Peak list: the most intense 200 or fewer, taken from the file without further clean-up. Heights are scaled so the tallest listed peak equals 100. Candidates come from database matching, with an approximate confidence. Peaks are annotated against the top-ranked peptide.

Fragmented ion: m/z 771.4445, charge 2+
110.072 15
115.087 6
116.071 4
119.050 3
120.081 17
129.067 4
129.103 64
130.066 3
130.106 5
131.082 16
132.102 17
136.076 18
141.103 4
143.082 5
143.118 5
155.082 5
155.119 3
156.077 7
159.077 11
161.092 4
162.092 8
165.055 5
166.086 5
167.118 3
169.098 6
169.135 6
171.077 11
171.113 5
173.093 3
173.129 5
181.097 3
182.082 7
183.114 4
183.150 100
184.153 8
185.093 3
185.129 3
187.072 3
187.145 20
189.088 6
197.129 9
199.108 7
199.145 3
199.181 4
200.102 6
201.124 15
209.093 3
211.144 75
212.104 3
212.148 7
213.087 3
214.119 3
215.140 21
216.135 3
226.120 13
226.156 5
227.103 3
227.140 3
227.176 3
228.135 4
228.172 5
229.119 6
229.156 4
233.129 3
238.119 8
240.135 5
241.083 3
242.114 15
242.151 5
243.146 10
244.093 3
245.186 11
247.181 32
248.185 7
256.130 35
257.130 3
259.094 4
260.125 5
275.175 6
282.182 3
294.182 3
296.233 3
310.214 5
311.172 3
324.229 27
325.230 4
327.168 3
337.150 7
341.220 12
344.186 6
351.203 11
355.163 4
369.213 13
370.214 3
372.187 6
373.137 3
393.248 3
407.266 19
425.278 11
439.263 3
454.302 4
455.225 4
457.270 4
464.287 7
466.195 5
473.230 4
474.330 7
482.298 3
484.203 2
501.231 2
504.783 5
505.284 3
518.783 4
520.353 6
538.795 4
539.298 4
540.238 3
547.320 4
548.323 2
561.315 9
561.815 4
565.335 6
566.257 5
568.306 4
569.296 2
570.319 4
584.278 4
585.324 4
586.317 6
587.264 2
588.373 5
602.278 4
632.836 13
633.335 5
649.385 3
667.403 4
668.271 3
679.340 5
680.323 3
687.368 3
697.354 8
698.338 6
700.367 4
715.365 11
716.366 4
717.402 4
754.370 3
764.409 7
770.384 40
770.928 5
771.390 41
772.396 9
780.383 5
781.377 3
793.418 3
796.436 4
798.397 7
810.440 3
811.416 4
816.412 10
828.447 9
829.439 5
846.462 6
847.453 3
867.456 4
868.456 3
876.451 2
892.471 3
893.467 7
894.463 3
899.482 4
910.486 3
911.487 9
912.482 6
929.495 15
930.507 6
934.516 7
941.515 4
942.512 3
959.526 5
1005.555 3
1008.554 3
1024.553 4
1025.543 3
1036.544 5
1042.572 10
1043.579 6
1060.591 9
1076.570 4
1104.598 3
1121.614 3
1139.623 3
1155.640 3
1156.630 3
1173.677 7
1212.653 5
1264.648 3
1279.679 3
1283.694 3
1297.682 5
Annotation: 132.102 [y1], 245.186 [y2], 474.330 [y4], 588.373 [y5], 846.462 [y7], 1060.591 [y9], 1173.677 [y10], 159.077 [b2], 256.130 [b3], 369.213 [b4], 482.298 [b5], 227.176 [y2-H2O], 828.447 [y7-H2O], 829.439 [y7-NH3], 1042.572 [y9-H2O], 238.119 [b3-H2O], 351.203 [b4-H2O], 464.287 [b5-H2O], 565.335 [b6-H2O], 131.082 [a2], 228.135 [a3], 341.220 [a4], 454.302 [a5], 257.130 [b3 isotope], 370.214 [b4 isotope], 1043.579 [y9-H2O isotope]
Ranked matches:
1) SAPILTIEENKTLL 0.99
PTMs: none; Chemical formula: C69H120N16O23; Calculated mass: 1540.8712 Da; Precursor mass error: +2.1 ppm; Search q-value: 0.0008; Protein: CBS domain-containing protein (NITMOv2_1775, A0A0K2GB69); Residues: 76-89; Cleavage: one end was not made by the enzyme; Order not fixed by the main ion series: S1-A2, T6-I7, K11-T12

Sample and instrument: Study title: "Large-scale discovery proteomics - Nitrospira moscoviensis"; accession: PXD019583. The analysed material came from Nitrospira moscoviensis. Proteins were cut into peptides with chymotrypsin. Mass spectrometer used: Q Exactive.